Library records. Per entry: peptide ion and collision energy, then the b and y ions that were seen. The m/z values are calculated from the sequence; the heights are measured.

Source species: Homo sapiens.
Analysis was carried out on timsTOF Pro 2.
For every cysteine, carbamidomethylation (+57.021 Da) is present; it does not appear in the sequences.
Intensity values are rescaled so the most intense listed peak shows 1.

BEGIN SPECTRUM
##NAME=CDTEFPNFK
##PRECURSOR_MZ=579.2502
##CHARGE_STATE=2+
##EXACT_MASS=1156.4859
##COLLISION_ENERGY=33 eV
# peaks
276.065 ... 0.39 (b2); 294.181 ... 0.25 (y2); 377.113 ... 0.36 (b3);
408.224 ... 0.15 (y3); 505.277 ... 0.62 (y4); 506.155 ... 0.43 (b4);
652.345 ... 1.00 (y5); 653.224 ... 0.19 (b5); 750.276 ... 0.34 (b6);
781.388 ... 0.84 (y6); 882.436 ... 0.38 (y7); 997.463 ... 0.18 (y8)
END SPECTRUM

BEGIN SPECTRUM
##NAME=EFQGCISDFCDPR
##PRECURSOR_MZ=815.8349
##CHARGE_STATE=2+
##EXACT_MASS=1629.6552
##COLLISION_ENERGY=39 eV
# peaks
272.172 ... 0.80 (y2); 277.118 ... 0.80 (b2); 405.177 ... 0.56 (b3);
462.198 ... 0.79 (b4); 547.229 ... 0.51 (y4); 622.229 ... 0.37 (b5);
694.298 ... 0.44 (y5); 735.313 ... 0.34 (b6); 809.325 ... 0.43 (y6);
896.357 ... 1.00 (y7); 937.372 ... 0.39 (b8); 1009.441 ... 0.47 (y8);
1169.471 ... 0.33 (y9); 1226.493 ... 0.69 (y10)
END SPECTRUM

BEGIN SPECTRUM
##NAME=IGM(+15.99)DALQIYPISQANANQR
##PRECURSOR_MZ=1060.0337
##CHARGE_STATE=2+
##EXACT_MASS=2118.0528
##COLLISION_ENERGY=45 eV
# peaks
433.175 ... 0.63 (b4); 488.258 ... 1.00 (y4); 504.212 ... 0.42 (b5);
602.300 ... 0.83 (y5); 617.296 ... 0.71 (b6); 745.355 ... 0.34 (b7);
858.439 ... 0.56 (b8); 888.428 ... 0.97 (y8); 1021.502 ... 0.61 (b9);
1098.565 ... 0.60 (y10); 1231.639 ... 0.35 (b11); 1261.628 ... 0.25 (y11);
1502.771 ... 0.42 (y13)
END SPECTRUM

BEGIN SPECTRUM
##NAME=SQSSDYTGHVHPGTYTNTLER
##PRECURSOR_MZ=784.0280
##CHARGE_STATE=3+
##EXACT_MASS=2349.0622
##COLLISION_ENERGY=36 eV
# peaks
505.189 ... 0.59 (b5); 576.288 ... 0.91 (y10 2+); 600.257 ... 1.00 (b11 2+);
733.384 ... 0.50 (y6); 769.300 ... 0.50 (b7); 896.447 ... 0.57 (y7);
963.380 ... 0.47 (b9); 1067.993 ... 0.51 (y19 2+); 1151.569 ... 0.61 (y10);
1199.508 ... 0.41 (b11)
END SPECTRUM

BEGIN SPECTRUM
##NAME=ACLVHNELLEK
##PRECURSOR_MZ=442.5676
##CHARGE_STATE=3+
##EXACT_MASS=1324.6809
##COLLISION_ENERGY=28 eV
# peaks
276.155 ... 0.44 (y2); 389.239 ... 0.28 (y3); 441.738 ... 1.00 (y7 2+);
491.272 ... 0.18 (y8 2+); 502.324 ... 0.26 (y4); 547.814 ... 0.31 (y9 2+);
581.286 ... 0.21 (b5); 590.295 ... 0.29 (b10 2+); 627.829 ... 0.27 (y10 2+);
631.366 ... 0.23 (y5); 695.329 ... 0.12 (b6); 745.409 ... 0.13 (y6);
824.372 ... 0.30 (b7); 882.468 ... 0.36 (y7); 937.456 ... 0.19 (b8);
981.536 ... 0.18 (y8); 1050.540 ... 0.22 (b9)
END SPECTRUM

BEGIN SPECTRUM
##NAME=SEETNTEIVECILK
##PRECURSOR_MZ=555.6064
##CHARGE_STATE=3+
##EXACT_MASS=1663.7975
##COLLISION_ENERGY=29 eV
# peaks
260.197 ... 0.78 (y2); 346.124 ... 0.86 (b3); 381.215 ... 0.64 (y6 2+);
533.312 ... 1.00 (y4); 561.215 ... 0.37 (b5); 662.263 ... 0.62 (b6);
662.354 ... 0.46 (y5); 761.423 ... 0.45 (y6); 791.305 ... 0.29 (b7);
874.507 ... 0.50 (y7); 904.389 ... 0.55 (b8)
END SPECTRUM

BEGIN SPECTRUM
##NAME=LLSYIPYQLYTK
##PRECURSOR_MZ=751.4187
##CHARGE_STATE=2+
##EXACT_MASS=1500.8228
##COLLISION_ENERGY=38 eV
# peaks
314.207 ... 0.74 (b3); 411.224 ... 0.98 (y3); 912.483 ... 1.00 (y7);
978.529 ... 0.76 (b8); 1025.567 ... 0.42 (y8)
END SPECTRUM